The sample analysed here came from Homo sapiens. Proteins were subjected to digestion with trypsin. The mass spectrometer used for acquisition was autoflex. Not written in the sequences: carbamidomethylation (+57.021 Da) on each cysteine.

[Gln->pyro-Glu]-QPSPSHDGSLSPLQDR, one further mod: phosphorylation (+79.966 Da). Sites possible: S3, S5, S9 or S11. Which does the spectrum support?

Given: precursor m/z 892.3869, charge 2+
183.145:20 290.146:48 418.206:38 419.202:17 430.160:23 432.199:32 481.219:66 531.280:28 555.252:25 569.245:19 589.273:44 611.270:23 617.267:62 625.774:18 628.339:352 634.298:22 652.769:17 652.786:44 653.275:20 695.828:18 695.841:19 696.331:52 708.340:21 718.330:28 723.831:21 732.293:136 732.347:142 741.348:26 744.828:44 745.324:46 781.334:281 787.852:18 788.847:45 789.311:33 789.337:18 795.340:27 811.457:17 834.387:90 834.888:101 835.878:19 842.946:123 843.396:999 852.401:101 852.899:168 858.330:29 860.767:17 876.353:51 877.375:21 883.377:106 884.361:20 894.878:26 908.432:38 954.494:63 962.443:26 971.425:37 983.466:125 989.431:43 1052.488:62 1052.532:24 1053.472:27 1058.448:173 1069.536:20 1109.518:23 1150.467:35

The signal assigned to b9 at 876.353, y7 at 908.432 and b10 at 989.431 is compatible with S11 and not with S9. b6 at 617.267, b7 at 732.293 and y9 at 1052.488: consistent with S11, not with S5. Take b6 at 617.267, b7 at 732.293 and y9 at 1052.488: this evidence fits S11 and not S3. The site is S11, and the peptide is written [Gln->pyro-Glu]-QPSPSHDGSLS[Phospho]PLQDR.

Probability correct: 99%
Peaks accounted for:
290.146: y2
418.206: y3
531.280: y4
628.339: y5
795.340: y6
908.432: y7
1052.488: y9
652.786: y11 2+
744.828: y13 2+
617.267: b6
732.293: b7
789.311: b8
876.353: b9
989.431: b10
954.494: y9-H3PO4
1069.536: y10-H3PO4
1150.467: y10-NH3
695.841: y13-H3PO4 2+
858.330: b9-H2O
430.160: b9-NH3 2+
971.425: b10-H2O
1058.448: b11-H3PO4
589.273: a6
843.396: precursor-H3PO4 2+
883.377: precursor-H2O 2+
745.324: y13 2+ isotope